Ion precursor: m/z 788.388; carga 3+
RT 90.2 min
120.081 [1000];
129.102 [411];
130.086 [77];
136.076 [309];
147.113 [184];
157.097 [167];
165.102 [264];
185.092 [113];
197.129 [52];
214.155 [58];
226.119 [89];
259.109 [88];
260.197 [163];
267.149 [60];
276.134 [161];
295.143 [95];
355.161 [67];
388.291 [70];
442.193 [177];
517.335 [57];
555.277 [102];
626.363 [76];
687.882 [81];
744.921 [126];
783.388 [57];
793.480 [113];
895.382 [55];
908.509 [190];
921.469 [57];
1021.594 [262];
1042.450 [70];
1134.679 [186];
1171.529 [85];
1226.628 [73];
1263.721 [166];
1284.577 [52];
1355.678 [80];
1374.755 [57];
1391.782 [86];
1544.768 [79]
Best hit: FQNFDDIKEGDELEFYIIK
Probability: 90%
Modified residues: none
Formula: C110H159N23O35
Calculated monoisotopic mass: 2362.1369 Da
Share of listed intensity explained: 48%
Bond coverage: 5 of 18
Source protein: Translation initiation factor IF-2 (infB, A0A7V4NFJ5)
Position in protein: 648-666
Organism: Fervidobacterium pennivorans
Stretches of unproven order: F1-Q2, N3-K8, G10-I17
Peak assignments:
| m/z | ion |
|---|---|
| 120.081 | F immonium |
| 129.102 | y1-H2O+ |
| 136.076 | Y immonium |
| 908.509 | y7-NH3+ |
| 147.113 | y1+ |
| 260.197 | y2+ |
| 276.134 | b2+ |
| 259.109 | b2-NH3+ |
| 1355.678 | y11+ |
| 130.086 | y1-NH3+ |
| 1226.628 | y10+ |
Probable second peptide in the scan: SPQELLDYIEKLK (2+), giving b2+ 185.092, y3+ 388.291, b4+ 442.193, y4+ 517.335, b5+ 555.277, b7+ 783.388, y6+ 793.480, y8+ 1021.594, y9+ 1134.679, y10+ 1263.721, y11+ 1391.782

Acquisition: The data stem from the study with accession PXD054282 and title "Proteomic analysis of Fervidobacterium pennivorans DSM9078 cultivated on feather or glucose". The sample material stems from Fervidobacterium pennivorans DSM 9078. Sample details: strain: DSM 9078; genome: CP003260. For digestion, trypsin was used. The instrument used was Orbitrap Exploris 480.